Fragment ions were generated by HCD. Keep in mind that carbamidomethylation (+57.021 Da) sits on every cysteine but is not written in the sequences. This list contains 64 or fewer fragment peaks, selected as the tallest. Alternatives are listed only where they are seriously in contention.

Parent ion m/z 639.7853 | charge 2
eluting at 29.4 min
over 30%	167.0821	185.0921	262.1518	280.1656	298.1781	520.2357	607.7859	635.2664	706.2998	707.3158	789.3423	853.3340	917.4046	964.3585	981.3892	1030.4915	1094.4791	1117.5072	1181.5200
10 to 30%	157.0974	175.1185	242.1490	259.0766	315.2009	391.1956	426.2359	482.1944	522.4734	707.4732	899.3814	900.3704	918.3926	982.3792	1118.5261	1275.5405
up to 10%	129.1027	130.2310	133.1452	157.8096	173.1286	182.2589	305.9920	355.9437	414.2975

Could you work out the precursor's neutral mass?
1277.556 Da, found by subtracting 1.00728 from the m/z and multiplying the difference by 2.

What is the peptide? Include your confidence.
PSLQM(ox)ADEESR [near certain, 99%]

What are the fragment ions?
157.0974: a2, 167.0821: b2-H2O, 175.1185: y1, 185.0921: b2, 242.1490: LQ internal, 262.1518: y2, 280.1656: b3-H2O, 298.1781: b3, 391.1956: y3, 426.2359: b4, 482.1944: y8-H2O^2+, 520.2357: y4, 607.7859: prec-CH4SO^2+, 635.2664: y5, 706.2998: y6, 789.3423: y7-CH4SO, 853.3340: y7, 964.3585: y8-NH3, 981.3892: y8, 1094.4791: y9, 1117.5072: y10-CH4SO, 1181.5200: y10